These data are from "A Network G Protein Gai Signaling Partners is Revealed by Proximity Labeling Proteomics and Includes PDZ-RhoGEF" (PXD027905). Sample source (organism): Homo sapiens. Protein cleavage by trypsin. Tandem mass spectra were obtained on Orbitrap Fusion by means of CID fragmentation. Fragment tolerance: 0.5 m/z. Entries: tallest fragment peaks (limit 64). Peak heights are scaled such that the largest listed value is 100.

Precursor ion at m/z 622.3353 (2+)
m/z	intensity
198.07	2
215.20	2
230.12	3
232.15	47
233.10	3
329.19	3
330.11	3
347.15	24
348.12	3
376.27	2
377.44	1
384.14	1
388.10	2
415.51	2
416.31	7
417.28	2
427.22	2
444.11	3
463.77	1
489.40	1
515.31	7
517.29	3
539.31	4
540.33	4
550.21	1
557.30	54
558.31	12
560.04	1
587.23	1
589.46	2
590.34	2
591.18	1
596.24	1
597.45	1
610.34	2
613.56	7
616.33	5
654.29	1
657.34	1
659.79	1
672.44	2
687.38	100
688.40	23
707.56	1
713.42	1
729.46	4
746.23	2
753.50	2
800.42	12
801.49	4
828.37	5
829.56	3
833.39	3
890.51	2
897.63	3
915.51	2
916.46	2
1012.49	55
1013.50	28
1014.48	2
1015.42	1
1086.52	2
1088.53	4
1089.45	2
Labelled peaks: y2+ = 232.15 | y3-H2O+ = 329.19 | y3+ = 347.15 | b1+ = 416.31 | b1+ 13C = 417.28 | y4-NH3+ = 427.22 | y4+ = 444.11 | b2+ = 515.31 | y5-H2O+ = 539.31 | y5+ = 557.30 | y5+ 13C = 558.31 | p-H2O++ = 613.56 | b4+ = 687.38 | b4+ 13C = 688.40 | y7+ = 729.46 | b5+ = 800.42 | b5+ 13C = 801.49 | y8+ = 828.37 | y8+ 13C = 829.56 | b6+ = 897.63 | b7+ = 1012.49 | b7+ 13C = 1013.50
Candidate: (+229.16)-WVGDLPN(+0.98)GR
Est. probability: 0.99
Modifications: a TMT 6/10/11-plex tag on the N-terminus and deamidation on N7 | Elemental formula: C53[13C]4H87N14[15N]O16 | Precursor mass error: +0.1 ppm | Bond coverage: 6 of 8 | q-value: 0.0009 | Taxon: Homo sapiens | Measured neutral mass: 1242.656 Da | Order taken from the database: G3-D4, G8-R9